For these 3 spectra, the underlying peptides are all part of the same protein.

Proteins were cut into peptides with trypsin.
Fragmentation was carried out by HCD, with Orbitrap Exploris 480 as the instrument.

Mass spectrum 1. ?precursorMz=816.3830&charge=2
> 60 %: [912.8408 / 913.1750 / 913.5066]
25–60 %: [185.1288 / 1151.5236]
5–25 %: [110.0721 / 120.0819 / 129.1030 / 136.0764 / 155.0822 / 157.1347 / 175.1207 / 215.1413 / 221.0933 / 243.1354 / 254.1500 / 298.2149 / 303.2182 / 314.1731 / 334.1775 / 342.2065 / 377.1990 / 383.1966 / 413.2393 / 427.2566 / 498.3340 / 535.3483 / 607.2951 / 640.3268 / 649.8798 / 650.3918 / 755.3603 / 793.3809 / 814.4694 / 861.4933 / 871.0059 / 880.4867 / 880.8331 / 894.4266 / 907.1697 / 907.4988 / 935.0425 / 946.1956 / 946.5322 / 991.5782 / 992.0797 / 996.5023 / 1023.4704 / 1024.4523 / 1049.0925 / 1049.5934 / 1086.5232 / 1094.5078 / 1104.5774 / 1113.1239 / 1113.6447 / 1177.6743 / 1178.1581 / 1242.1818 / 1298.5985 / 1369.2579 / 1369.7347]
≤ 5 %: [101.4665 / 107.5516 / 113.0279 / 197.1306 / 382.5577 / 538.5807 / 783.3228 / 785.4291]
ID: YGLFGAETWTEAMR
Match confidence: 0.99
Identified fragments: y1 at 175.1207 | y3 at 377.1990 | y5 at 607.2951 | y6 at 793.3809 | y7 at 894.4266 | y8 at 1023.4704 | y9 at 1094.5078 | y10 at 1151.5236 | y11 at 1298.5985 | b2 at 221.0933 | b3 at 334.1775 | Imm-F at 120.0819 | Imm-Y at 136.0764

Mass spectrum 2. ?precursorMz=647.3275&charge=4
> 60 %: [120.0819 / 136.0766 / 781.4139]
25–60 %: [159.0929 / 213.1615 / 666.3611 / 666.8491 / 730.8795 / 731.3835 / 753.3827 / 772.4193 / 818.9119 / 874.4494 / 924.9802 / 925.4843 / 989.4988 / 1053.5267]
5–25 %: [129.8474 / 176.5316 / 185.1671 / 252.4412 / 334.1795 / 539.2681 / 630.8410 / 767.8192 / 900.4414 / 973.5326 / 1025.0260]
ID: YGLFGAETWTEAMREAIEDRLK
Match confidence: 0.99
Identified fragments: y8 at 973.5326 | y10++ at 630.8410 | y11++ at 666.3611 | y12++ at 730.8795 | y13++ at 781.4139 | y14++ at 874.4494 | y15++ at 924.9802 | y16++ at 989.4988 | y17++ at 1025.0260 | y18++ at 1053.5267 | b3 at 334.1795 | y13-H2O++ at 772.4193 | Imm-F at 120.0819 | Imm-Y at 136.0766 | Imm-W at 159.0929 | y12++ M+1 at 731.3835 | y15++ M+1 at 925.4843

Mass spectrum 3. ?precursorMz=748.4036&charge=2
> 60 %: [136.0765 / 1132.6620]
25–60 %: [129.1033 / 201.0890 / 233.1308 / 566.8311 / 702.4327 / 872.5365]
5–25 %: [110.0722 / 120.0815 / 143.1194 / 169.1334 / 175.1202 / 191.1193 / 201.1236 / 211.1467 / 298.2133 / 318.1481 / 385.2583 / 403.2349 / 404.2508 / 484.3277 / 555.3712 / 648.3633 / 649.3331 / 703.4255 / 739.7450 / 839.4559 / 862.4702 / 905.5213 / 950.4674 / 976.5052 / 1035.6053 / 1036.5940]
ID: EAYPYGLFAVPLR
Match confidence: 0.99
Identified fragments: y1 at 175.1202 | y3 at 385.2583 | y4 at 484.3277 | y5 at 555.3712 | y6 at 702.4327 | y8 at 872.5365 | y9 at 1035.6053 | y10 at 1132.6620 | y10++ at 566.8311 | y11++ at 648.3633 | b2 at 201.0890 | PL internal at 211.1467 | PYG internal at 318.1481 | Imm-F at 120.0815 | Imm-Y at 136.0765

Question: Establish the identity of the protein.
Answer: Phenylacetate-coenzyme A ligase (C3Y92_04285, A0A4P6HKR9, Solidesulfovibrio carbinolicus).

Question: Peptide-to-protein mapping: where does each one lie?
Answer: EAYPYGLFAVPLR (72-84), YGLFGAETWTEAMR (208-221), YGLFGAETWTEAMREAIEDRLK (208-229).

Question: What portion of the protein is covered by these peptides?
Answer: The sequence coverage is 35 of 439 residues, equal to 8%.